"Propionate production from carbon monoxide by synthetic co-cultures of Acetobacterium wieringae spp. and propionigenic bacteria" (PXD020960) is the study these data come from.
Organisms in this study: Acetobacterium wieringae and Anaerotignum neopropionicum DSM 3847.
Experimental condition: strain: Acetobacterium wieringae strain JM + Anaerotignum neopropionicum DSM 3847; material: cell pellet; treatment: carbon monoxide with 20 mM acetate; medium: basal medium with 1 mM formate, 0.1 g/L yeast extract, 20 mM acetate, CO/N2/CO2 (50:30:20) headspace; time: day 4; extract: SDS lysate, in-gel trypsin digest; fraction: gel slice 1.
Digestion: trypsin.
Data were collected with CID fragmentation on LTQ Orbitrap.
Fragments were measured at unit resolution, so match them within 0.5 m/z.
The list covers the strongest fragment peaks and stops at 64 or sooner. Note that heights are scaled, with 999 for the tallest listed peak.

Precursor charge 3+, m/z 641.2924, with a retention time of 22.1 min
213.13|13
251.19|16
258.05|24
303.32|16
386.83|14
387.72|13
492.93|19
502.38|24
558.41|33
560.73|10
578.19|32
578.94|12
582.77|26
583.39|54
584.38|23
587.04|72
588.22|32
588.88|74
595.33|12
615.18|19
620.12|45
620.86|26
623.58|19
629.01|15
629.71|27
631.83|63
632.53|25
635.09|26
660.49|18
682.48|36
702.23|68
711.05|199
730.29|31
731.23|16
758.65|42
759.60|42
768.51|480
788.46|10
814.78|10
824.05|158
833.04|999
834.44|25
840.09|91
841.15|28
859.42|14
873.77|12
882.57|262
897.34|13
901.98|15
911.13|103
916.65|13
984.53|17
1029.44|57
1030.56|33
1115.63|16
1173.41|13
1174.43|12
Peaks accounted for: 258.05 = b3, 502.38 = b5, 558.41 = y10 2+, 578.19 = y4-NH3, 588.88 = y16 3+, 631.83 = y11 2+, 682.48 = y12 2+, 711.05 = y13 2+, 768.51 = y14 2+, 824.05 = y15-H2O 2+, 833.04 = y15 2+, 840.09 = y7, 841.15 = y7 isotope, 882.57 = y16 2+, 911.13 = y17 2+
Best match: TGVEDGTFMSGSSAYEKR
Estimated confidence: confident, 99%
PTMs: none; Molecular formula: C80H124N22O31S; Calculated monoisotopic mass: 1920.8524 Da; Mass error: +1.6 ppm; Intensity explained: 72%; Bond coverage: 9 of 17; From protein: Pyruvate:ferredoxin oxidoreductase (nifJ, A0A1F2PLS7); Position in protein: 658-675; Taxon: Acetobacterium wieringae; Measured neutral mass: 1920.855 Da; Order taken from the database: M9-G11, S12-R18